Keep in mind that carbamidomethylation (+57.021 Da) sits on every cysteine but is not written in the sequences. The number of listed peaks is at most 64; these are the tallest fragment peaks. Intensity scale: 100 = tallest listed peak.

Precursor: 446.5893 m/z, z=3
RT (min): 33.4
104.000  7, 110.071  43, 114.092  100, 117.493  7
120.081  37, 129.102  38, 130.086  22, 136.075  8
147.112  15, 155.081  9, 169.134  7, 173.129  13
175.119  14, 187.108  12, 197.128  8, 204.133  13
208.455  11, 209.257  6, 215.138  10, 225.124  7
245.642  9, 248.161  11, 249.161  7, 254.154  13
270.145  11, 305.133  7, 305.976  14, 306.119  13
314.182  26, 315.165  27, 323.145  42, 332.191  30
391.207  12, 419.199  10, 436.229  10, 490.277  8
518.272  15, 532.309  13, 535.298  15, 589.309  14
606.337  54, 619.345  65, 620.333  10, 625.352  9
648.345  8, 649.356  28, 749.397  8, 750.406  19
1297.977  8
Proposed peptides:
- QGHIVAISSIQGK, 0.99
Modified residues: none | Molecular formula: C58H100N18O18 | Backbone bonds with an ion: 9 of 12 | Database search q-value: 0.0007 | Precursor neutral mass: 1336.746 Da | Stretches of unproven order: Q1-H3, S9-I10
Fragment ions:
mz,ion
147.112,y1 +K
204.133,y2 +G
332.191,y3 +Q
532.309,y5 +SI
619.345,y6 +S
323.145,b3 +QGH
436.229,b4 +I
535.298,b5 +V
606.337,b6 +A
129.102,y1-H2O
130.086,y1-NH3
187.108,y2-NH3
314.182,y3-H2O
315.165,y3-NH3
305.133,b3-H2O
306.119,b3-NH3
419.199,b4-NH3
518.272,b5-NH3
589.309,b6-NH3
110.071,Imm-H

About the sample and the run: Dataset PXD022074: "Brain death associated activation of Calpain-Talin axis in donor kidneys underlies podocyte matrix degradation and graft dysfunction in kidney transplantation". The sample derives from Homo sapiens. Biopsies homogenised in RIPA with inhibitors; pools of five per outcome separated by SDS-PAGE, lanes cut into horizontal slices, in-gel reduction, alkylation and trypsin digestion; nano-UHPLC-MS/MS on Q Exactive HF, label-free. The proteins underwent trypsin digestion. Spectra were acquired on Q Exactive HF.